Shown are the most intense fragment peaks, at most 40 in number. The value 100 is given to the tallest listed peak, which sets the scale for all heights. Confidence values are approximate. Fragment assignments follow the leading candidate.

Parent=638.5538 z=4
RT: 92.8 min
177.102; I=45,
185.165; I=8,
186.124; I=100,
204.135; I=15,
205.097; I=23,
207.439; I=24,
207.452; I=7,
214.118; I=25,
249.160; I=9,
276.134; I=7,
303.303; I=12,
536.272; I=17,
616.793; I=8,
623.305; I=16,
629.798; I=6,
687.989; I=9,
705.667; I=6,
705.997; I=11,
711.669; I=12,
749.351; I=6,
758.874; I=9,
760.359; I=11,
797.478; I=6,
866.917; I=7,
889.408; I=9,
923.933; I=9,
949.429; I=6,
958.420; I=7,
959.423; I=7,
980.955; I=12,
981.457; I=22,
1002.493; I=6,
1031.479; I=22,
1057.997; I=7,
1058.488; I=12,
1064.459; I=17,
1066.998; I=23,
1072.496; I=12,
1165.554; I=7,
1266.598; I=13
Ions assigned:
mz,ion
536.272,y4
623.305,y5 +S
760.359,y6 +H
889.408,y7 +E
1002.493,y8 +L
1165.554,y9 +Y
1266.598,y10 +T
758.874,y12^2 +HI
866.917,y14^2 +SE
923.933,y15^2 +N
980.955,y16^2 +N
1031.479,y17^2 +T
687.989,y17^3
1066.998,y18^2 +A
711.669,y18^3
214.118,b2 +NV
1057.997,y18-18^2
1058.488,y18-17^2
186.124,a2
177.102,internal-GF-28
205.097,internal-GF
276.134,internal-GFA
981.457,y16^2 iso1
Sequence: NVGFATNNSEHITYLEHSPYEK at M+1
Assignment confidence: 0.90
Alternatives: n/a
Modified residues: none | Share of listed intensity explained: 72% | Measured neutral mass: 2550.186 Da (M+1 peak)

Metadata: The sample is from Mus musculus. Protein cleavage by trypsin. Spectra were acquired by HCD fragmentation.